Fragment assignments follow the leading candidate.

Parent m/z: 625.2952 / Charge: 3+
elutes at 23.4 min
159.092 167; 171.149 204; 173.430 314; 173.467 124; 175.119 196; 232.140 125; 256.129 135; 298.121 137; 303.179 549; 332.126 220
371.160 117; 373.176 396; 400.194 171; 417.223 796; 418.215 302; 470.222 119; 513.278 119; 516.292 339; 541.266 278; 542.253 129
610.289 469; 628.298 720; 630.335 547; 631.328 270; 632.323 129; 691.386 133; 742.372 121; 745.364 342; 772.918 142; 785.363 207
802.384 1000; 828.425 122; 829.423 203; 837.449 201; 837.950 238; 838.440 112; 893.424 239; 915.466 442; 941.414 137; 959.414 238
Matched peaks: 159.09: imm. W, 175.12: y1, 232.14: y2, 256.13: internal-ASP, 303.18: y3, 400.19: y4-NH3, 417.22: y4, 516.29: y5, 630.34: y6, 745.36: y7, 785.36: y8-NH3, 802.38: y8, 915.47: y9, 941.41: b8-H2O, 959.41: b8
Peptide matches:
- K(+58.01)EDSASPWLGDNVNAGR, 65%

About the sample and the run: Species sampled: Fusobacterium nucleatum subsp. nucleatum ATCC 23726. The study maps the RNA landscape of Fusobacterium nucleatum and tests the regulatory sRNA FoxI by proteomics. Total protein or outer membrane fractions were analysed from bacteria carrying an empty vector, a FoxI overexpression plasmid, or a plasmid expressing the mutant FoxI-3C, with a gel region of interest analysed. Conditions of this sample: strain: ATCC 23726. Digestion: trypsin. The peptide ions were fragmented by HCD; the mass spectrometer was Orbitrap Fusion.